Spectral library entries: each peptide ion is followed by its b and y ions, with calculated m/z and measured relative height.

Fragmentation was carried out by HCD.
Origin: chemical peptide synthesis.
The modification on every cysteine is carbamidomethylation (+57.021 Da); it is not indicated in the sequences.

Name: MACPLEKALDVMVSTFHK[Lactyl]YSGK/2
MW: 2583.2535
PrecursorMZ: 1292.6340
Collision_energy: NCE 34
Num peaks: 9
147.113 23 y1
291.166 90 y3
454.230 66 y4
654.346 64 y5
791.405 100 y6
938.473 49 y7
1039.521 50 y8
1126.553 91 y9
1225.621 37 y10

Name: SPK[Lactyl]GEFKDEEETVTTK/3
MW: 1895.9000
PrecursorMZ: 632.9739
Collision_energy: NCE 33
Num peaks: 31
147.113 63 y1
175.108 13 y3^2+
185.092 52 b2
193.108 11 b3^2+
248.160 67 y2
286.140 5 b5^2+
349.208 90 y3
385.208 100 b3
442.230 10 b4
448.277 22 y4
481.235 6 b8^2+
549.324 65 y5
571.272 29 b5
590.291 29 y10^2+
610.278 6 b10^2+
663.825 36 y11^2+
674.799 10 b11^2+
678.367 50 y6
718.341 30 b6
725.323 16 b12^2+
728.346 6 y12^2+
756.857 97 y13^2+
807.409 52 y7
856.915 76 y14^2+
905.441 25 y15^2+
936.452 43 y8
961.463 8 b8
1051.479 63 y9
1090.505 8 b9
1179.574 18 y10
1326.642 10 y11

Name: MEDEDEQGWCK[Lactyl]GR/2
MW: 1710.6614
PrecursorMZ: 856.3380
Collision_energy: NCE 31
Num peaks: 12
175.119 100 y1
232.140 65 y2
261.090 62 b2
376.117 44 b3
432.257 55 y3
505.160 11 b4
620.187 18 b5
668.783 7 y10^2+
749.229 3 b6
835.388 25 y6
1120.389 6 b9
1336.559 5 y10

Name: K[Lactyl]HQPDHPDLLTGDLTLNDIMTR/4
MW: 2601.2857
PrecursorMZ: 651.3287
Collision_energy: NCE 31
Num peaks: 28
175.119 83 y1
338.182 43 b2
343.158 9 b8^3+
407.207 27 y3
466.241 16 b3
482.250 3 y8^2+
520.291 49 y4
538.792 18 y9^2+
570.775 18 b9^2+
580.957 11 b15^3+
627.317 37 b10^2+
635.318 29 y5
642.331 5 y17^3+
677.841 14 b11^2+
749.361 67 y6
763.865 100 b13^2+
788.424 14 y14^2+
815.379 1 b6
820.407 5 b14^2+
862.445 42 y7
870.931 11 b15^2+
894.464 6 y16^2+
927.473 3 b16^2+
963.493 6 y8
1076.577 12 y9
1133.063 2 y20^2+
1140.543 6 b9
1253.627 6 b10

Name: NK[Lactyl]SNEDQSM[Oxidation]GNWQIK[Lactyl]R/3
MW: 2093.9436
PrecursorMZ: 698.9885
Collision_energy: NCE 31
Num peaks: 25
175.119 100 y1
244.663 2 y3^2+
315.166 74 b2
323.146 5 b5^2+
375.235 41 y2
380.659 7 b6^2+
401.732 6 y5^2+
402.198 11 b3
444.688 3 b7^2+
488.204 7 b8^2+
488.319 30 y3
516.241 8 b4
604.298 21 y9^2+
616.378 33 y4
645.284 23 b5
802.457 50 y5
888.369 11 b7
916.500 13 y6
973.521 45 y7
975.401 2 b8
990.958 1 y15^2+
1120.557 2 y8
1179.458 1 b10
1207.589 8 y9
1293.501 2 b11